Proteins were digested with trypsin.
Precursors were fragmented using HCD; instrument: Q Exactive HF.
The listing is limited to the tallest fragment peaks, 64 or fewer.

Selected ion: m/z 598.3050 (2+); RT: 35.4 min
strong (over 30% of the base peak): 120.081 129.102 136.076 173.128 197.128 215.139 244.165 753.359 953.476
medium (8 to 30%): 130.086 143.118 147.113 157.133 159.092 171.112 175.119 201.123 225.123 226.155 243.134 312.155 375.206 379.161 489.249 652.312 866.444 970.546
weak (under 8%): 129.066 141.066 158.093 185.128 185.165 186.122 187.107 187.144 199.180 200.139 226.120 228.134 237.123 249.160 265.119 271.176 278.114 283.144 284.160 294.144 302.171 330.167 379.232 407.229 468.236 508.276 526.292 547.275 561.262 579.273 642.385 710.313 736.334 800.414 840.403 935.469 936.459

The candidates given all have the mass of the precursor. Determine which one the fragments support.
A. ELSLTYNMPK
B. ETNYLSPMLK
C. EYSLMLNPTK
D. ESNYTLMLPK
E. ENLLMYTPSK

Answer: A, ELSLTYNMPK. Matched b and y ions per candidate: 10 for A, 1 for B, 1 for C, 2 for D and 1 for E.

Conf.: very high, 99%
What each peak is: 129.102 -> y1-H2O, 130.086 -> y1-NH3, 136.076 -> immonium Y, 147.113 -> y1, 173.128 -> LS-CO internal, 201.123 -> LS internal, 215.139 -> a2, 225.123 -> b2-H2O, 226.155 -> y2-H2O, 237.123 -> TY-CO internal, 243.134 -> b2, 244.165 -> y2, 265.119 -> TY internal, 278.114 -> YN internal, 302.171 -> a3, 312.155 -> b3-H2O, 330.167 -> b3, 375.206 -> y3, 379.161 -> TYN internal, 468.236 -> y8-H2O²⁺, 489.249 -> y4, 526.292 -> b5-H2O, 652.312 -> y5, 736.334 -> y6-NH3, 753.359 -> y6, 866.444 -> y7, 935.469 -> y8-H2O, 953.476 -> y8